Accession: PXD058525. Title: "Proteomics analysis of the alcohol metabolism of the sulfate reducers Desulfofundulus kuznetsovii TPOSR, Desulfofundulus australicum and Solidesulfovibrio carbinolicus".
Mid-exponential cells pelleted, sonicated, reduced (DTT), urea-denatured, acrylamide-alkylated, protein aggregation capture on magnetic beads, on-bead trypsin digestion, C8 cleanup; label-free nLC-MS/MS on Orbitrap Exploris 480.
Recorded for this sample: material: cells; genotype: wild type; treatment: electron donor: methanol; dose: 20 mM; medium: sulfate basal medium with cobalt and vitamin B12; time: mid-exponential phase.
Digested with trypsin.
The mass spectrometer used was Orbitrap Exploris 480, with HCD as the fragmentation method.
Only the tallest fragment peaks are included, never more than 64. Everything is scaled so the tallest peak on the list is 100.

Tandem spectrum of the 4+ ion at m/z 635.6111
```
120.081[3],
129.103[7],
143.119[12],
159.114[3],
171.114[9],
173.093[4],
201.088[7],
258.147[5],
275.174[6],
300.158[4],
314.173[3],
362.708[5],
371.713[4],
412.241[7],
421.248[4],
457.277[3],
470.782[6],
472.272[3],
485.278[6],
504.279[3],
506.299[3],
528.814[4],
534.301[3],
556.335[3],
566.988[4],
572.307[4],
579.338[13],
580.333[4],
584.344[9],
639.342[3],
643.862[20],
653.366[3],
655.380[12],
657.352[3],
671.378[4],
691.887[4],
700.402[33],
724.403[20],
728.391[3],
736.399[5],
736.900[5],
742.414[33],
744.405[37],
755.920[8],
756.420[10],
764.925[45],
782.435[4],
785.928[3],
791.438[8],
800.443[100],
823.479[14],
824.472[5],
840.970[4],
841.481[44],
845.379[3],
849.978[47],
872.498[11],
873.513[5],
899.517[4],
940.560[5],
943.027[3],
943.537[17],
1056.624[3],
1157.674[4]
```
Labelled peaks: 129.103 (y1-H2O); 143.119 (a2); 171.114 (b2); 173.093 (int AE-CO); 201.088 (int AE); 258.147 (a3); 275.174 (y2); 300.158 (int VAE); 314.173 (int AEL); 362.708 (b8-H2O++); 371.713 (b8++); 412.241 (b9-H2O++); 421.248 (b9++); 457.277 (a5); 470.782 (b10++); 472.272 (y8++); 485.278 (b5); 506.299 (b11++); 528.814 (y9++); 566.988 (y15+++); 579.338 (y10++); 584.344 (b6); 643.862 (y11++); 655.380 (b7); 691.887 (b14++); 700.402 (y12++); 724.403 (b8-H2O); 742.414 (b8); 744.405 (y6); 755.920 (y13-H2O++); 756.420 (y13-NH3++); 764.925 (y13++); 791.438 (y14-H2O++); 800.443 (y14++); 823.479 (b9-H2O); 840.970 (y15-H2O++); 841.481 (b9); 849.978 (y15++); 872.498 (y7); 899.517 (y16++); 940.560 (b10); 943.027 (y17++); 943.537 (y8); 1056.624 (y9); 1157.674 (y10)
Proposed peptide: GIDKAVASVVAELETLAKPTRDQK (confidence 99%)
Elemental formula: C110H191N31O37; Calculated mass: 2538.4017 Da; Precursor error: +5.3 ppm; Cleavages seen: 16 of 23; Protein: Chaperonin GroEL (groL, A0A4V0YRB5); Protein positions: 119-142; Observed mass: 2538.415 Da